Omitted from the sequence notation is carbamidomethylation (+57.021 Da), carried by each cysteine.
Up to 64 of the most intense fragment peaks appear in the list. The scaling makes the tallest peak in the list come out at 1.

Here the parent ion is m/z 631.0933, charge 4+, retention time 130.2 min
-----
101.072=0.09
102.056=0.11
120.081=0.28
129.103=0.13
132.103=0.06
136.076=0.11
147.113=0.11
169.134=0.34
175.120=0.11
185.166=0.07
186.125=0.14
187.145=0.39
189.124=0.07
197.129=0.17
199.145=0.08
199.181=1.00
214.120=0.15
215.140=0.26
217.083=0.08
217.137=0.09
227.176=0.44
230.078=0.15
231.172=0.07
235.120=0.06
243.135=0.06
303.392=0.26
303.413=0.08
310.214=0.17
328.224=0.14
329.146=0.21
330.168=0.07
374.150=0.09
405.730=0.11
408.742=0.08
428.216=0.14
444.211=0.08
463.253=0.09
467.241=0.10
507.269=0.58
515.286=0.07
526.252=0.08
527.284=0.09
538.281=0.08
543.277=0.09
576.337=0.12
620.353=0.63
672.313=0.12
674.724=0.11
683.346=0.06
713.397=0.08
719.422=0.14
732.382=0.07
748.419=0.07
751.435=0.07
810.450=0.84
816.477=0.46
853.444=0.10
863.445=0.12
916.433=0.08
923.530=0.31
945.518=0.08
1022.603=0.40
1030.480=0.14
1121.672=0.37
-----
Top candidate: FYRAPLDKVCNVLEPVLGFQR
ID confidence: 99%
Theoretical neutral mass: 2520.3311 Da | Mass error: +5.1 ppm | Backbone bonds with an ion: 11 of 20 | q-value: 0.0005 | Precursor neutral mass: 2520.344 Da | Residues the ladder does not order: F1-R3, P5-L6, K8-V12, G18-Q20
Explained peaks:
  101.072 immonium Q
  102.056 immonium E
  120.081 immonium F
  136.076 immonium Y
  175.120 y1
  310.214 int PVL
  374.150 int VCN
  408.742 y7++
  467.241 b3
  507.269 y4
  538.281 b4
  620.353 y5
  719.422 y6
  732.382 b12++
  748.419 b6
  816.477 y7
  853.444 b14++
  863.445 b7
  945.518 y8

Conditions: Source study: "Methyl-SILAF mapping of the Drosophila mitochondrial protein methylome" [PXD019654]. The sample material stems from Drosophila melanogaster. Proteolytic enzyme: trypsin. Method used for fragmentation: HCD.